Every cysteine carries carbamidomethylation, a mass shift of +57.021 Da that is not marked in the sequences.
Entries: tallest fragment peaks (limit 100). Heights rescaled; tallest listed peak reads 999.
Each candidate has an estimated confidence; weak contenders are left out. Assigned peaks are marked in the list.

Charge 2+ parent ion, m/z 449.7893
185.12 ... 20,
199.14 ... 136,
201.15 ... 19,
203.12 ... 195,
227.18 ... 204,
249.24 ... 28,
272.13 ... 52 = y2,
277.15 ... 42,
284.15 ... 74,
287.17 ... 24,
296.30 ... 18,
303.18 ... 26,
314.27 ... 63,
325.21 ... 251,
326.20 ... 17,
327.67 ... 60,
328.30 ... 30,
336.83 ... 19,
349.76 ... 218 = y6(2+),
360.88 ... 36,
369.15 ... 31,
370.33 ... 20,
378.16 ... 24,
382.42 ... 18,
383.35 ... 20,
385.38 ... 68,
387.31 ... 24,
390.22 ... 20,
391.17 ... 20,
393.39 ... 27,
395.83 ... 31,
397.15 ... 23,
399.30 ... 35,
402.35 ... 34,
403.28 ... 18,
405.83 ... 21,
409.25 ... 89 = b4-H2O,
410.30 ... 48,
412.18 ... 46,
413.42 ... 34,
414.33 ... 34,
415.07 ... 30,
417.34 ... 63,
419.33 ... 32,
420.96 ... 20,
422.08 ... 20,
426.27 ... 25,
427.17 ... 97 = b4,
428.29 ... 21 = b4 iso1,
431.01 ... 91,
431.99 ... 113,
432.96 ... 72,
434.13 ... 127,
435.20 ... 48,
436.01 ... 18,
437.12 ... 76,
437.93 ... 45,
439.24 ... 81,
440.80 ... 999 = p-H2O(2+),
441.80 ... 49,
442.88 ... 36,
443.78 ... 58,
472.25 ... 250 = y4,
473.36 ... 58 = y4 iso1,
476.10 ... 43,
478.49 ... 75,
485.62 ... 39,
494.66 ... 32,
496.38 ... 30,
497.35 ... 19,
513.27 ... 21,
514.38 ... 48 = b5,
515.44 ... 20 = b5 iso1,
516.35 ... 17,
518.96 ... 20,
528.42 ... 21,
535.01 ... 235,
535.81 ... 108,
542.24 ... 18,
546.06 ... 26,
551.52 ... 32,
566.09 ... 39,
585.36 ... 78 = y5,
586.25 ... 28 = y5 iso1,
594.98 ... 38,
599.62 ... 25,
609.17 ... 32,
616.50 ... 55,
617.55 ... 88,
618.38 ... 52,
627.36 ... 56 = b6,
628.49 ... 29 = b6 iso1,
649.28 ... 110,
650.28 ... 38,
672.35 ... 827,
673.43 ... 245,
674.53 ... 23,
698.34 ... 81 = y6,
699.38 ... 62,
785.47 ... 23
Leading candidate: TVLLSLPR (very strong)
Modified residues: none | From protein: RanBP2-type domain-containing protein (KP509_03G001300, A0A8T2UZH5) | Measured neutral mass: 897.564 Da | Residues whose order the peaks leave open: T1-V2, P7-R8

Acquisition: The biological material was derived from Ceratopteris richardii. Experimental condition: run type: fraction series; material: frond extract; extract: native extract, size exclusion chromatography. Proteins were cut into peptides with trypsin. Run on Orbitrap Fusion. Fragment tolerance: 0.5 m/z.